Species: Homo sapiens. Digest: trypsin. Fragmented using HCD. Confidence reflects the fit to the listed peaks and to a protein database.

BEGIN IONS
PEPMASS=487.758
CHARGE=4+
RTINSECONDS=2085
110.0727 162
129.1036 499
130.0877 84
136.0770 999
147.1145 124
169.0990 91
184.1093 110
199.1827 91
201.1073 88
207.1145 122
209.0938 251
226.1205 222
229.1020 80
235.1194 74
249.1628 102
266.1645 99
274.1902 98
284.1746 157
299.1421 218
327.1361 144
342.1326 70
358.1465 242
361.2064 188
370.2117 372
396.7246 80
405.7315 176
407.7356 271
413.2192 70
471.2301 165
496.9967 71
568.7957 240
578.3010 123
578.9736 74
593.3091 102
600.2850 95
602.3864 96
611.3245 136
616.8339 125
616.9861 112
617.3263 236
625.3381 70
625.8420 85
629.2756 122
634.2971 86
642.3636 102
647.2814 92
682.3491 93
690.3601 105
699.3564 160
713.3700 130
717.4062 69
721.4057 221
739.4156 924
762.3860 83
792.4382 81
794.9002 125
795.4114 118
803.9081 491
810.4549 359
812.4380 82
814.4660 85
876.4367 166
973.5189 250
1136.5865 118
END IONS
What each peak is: 147.1145 = y_1+, 284.1746 = y_2+, 413.2192 = y_3+, 207.1145 = y_3++, 642.3636 = y_5+, 739.4156 = y_6+, 370.2117 = y_6++, 810.4549 = y_7+, 405.7315 = y_7++, 973.5189 = y_8+, 1136.5865 = y_9+, 568.7957 = y_9++, 625.3381 = y_10++, 803.9081 = y_13++, 578.9736 = y_14+++, 616.9861 = y_15+++, 699.3564 = b_6+, 812.4380 = b_7+, 129.1036 = y_1-H2O+, 130.0877 = y_1-NH3+, 266.1645 = y_2-H2O+, 721.4057 = y_6-H2O+, 361.2064 = y_6-H2O++, 792.4382 = y_7-H2O+, 396.7246 = y_7-H2O++, 794.9002 = y_13-H2O++, 795.4114 = b_7-NH3+, 169.0990 = internal-AP, 201.1073 = internal-PM-CO, 229.1020 = internal-PM, 299.1421 = internal-YY-CO, 327.1361 = internal-YY, 358.1465 = internal-PME, 471.2301 = internal-PMEL, 593.3091 = internal-PTKEH, 634.2971 = internal-PMELY, 110.0727 = imm H, 136.0770 = imm Y, 617.3263 = y_15+++ isotope, 625.8420 = y_10++ isotope
Proposed peptide: VNKPMELYYAPTKEHK
Conf.: confident
Modifications: none
Calculated monoisotopic mass: 1946.9924 Da
Matched intensity: 74%